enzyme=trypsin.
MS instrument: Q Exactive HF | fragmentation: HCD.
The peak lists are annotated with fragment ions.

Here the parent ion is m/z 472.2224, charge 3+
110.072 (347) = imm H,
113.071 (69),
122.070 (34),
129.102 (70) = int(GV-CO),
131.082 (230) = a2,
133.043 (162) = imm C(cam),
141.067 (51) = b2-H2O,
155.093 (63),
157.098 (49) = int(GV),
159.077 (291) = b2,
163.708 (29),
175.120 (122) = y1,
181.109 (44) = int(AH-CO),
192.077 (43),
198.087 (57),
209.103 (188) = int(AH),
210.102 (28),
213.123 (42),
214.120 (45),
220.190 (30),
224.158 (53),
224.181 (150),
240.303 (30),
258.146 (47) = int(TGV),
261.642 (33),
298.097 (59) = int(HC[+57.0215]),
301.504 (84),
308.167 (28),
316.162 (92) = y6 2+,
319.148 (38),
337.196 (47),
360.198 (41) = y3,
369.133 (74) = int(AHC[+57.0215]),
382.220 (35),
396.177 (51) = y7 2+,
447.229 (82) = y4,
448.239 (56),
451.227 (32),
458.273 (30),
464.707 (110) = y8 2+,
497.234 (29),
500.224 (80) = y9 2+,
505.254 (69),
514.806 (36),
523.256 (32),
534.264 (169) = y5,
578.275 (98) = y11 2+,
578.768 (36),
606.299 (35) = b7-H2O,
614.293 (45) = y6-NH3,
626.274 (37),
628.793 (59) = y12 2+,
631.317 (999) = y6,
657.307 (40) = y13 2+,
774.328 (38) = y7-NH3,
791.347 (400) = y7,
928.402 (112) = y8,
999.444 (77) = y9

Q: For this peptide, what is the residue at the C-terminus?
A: R (arginine).

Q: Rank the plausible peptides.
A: TGTGVAHC[+57.0215]PSSNAR
Match probability: 0.99
Next best: none

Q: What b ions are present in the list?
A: b2.

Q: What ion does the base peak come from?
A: The ion y6 accounts for m/z 631.317: the last 6 residues (PSSNAR), charge 1+.